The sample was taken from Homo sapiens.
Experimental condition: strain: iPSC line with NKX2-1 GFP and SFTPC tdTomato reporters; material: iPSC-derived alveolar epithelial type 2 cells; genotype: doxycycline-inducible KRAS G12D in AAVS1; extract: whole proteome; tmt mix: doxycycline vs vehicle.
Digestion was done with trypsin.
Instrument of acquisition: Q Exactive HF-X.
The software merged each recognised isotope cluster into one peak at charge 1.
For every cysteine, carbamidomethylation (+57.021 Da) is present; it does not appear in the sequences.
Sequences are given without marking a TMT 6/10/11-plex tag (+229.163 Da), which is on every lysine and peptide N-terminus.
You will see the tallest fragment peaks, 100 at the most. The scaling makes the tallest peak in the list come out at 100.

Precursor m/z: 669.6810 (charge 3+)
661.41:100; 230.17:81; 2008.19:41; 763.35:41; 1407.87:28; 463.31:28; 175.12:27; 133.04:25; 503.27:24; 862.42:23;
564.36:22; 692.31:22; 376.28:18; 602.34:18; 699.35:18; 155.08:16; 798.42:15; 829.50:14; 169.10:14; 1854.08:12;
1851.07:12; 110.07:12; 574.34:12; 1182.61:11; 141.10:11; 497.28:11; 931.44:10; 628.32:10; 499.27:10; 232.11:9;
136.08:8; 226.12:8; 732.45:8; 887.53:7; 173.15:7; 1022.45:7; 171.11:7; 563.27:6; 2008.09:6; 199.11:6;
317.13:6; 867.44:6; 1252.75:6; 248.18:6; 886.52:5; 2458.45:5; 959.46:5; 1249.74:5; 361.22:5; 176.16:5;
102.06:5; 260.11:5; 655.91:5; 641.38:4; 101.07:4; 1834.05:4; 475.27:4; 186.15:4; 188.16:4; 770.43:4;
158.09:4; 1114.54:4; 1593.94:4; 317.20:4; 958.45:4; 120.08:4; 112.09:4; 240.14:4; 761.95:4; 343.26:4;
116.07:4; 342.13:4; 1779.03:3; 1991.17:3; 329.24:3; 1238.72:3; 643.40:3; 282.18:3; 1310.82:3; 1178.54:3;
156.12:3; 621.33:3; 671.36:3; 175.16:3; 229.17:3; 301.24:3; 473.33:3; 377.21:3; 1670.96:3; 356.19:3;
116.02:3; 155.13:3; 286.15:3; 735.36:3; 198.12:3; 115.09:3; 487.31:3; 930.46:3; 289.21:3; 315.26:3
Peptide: M[Oxidation]ADEAVCVGPAPTSK
Probability correct: 99%
Next best: -
Elemental formula: C79[13C]8H145N19[15N]2O28S2
Bonds covered: 13 of 14
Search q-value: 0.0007
Annotated peaks: 102.06: immonium E; 133.04: immonium C(cam); 226.12: int GPA; 230.17: intact tag; 317.13: int CVG; 376.28: y(1); 377.21: b(1); 463.31: y(2); 499.27: b(3)-CH4SO; 563.27: b(3); 564.36: y(3); 628.32: b(4)-CH4SO; 643.40: y(4)-H2O; 661.41: y(4); 692.31: b(4); 699.35: b(5)-CH4SO; 732.45: y(5); 735.36: a(5); 763.35: b(5); 798.42: b(6)-CH4SO; 829.50: y(6); 862.42: b(6); 886.52: y(7); 958.45: b(7)-CH4SO; 1022.45: b(7); 1114.54: b(9)-CH4SO; 1178.54: b(9)